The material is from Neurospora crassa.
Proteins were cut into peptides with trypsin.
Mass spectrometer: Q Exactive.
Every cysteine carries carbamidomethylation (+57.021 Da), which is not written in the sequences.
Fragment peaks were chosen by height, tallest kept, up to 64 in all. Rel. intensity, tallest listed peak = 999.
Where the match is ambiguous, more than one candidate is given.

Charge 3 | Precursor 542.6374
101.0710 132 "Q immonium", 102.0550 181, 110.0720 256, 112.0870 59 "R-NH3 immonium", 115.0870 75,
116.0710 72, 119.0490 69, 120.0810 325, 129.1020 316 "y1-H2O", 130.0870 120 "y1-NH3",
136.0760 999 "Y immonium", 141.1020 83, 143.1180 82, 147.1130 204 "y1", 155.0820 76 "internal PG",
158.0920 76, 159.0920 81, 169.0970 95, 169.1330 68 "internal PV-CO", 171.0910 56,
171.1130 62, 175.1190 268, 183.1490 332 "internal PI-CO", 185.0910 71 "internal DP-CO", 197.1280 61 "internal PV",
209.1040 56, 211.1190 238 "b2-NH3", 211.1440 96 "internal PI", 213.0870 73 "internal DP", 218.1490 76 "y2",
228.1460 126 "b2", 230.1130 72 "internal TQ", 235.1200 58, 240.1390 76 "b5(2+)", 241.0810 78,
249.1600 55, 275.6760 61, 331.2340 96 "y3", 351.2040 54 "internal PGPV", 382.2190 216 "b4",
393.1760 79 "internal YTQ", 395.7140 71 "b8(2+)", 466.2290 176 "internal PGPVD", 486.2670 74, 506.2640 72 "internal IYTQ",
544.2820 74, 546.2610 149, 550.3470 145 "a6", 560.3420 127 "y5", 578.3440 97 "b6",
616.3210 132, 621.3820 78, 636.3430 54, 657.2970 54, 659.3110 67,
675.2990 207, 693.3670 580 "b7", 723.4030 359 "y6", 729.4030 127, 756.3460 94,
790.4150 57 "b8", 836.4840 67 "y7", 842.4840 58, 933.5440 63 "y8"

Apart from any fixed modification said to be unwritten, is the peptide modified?
None.

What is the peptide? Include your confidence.
ARPGPVDPIYTQLAK
Match probability: 99%